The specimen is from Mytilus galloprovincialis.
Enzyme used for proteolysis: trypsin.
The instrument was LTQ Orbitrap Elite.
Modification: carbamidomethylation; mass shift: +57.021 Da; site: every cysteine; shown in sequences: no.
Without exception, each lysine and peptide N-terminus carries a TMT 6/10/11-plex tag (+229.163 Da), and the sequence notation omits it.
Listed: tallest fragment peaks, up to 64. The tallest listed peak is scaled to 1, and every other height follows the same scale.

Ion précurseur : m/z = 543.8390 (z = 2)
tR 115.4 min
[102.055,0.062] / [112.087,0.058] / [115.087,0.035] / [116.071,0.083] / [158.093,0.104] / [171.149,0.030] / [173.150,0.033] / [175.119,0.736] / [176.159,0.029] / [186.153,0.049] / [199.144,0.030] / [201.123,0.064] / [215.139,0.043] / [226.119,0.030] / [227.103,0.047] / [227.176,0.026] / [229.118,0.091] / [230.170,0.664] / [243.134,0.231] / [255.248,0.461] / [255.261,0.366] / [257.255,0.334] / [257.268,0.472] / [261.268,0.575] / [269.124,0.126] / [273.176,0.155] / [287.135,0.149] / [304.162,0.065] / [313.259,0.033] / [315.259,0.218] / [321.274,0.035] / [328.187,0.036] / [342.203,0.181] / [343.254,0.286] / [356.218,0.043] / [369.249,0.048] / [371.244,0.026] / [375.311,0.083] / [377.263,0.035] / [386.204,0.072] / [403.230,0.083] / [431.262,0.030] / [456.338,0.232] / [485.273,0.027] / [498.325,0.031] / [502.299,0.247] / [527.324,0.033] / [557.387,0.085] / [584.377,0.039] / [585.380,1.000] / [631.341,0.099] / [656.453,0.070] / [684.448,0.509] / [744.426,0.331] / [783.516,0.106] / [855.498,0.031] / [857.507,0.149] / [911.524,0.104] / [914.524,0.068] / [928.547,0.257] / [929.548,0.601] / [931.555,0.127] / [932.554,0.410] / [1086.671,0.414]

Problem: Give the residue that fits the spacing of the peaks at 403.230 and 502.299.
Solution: Between the peaks lies a gap of 99.069, matching valine (V), for which the residue mass is 99.068.

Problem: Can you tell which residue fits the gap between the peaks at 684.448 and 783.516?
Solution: The separation is 99.068, consistent with valine (V) at residue mass 99.068.

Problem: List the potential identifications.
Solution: ILQ[Deamidated]VVER
Probability correct: 99%
Other possibilities: -

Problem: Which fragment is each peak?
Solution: {"102.06": "imm(E)", "112.09": "imm(R-17)", "158.09": "y1-17", "175.12": "y1", "230.17": "cleaved tag", "287.14": "y2-17", "304.16": "y2", "315.26": "a1", "328.19": "int(Q[Deamidated]VV)", "342.20": "int(LQ[Deamidated]V)", "343.25": "b1", "386.20": "y3-17", "403.23": "y3", "456.34": "b2", "485.27": "y4-17", "502.30": "y4", "557.39": "a3", "585.38": "b3", "631.34": "y5", "656.45": "a4", "684.45": "b4", "744.43": "y6", "783.52": "b5", "1086.67": "precursor"}

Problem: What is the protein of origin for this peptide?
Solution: Vitellogenin (MGAL_10B083961, A0A8B6F3S5), residues 1839 to 1845.

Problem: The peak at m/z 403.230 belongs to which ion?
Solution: Ion: y3. m/z: 403.230. Corresponds to the last 3 residues (VER), charge 1+.

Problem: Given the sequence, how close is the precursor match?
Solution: Calc. m/z 543.8397, error -1.2 ppm.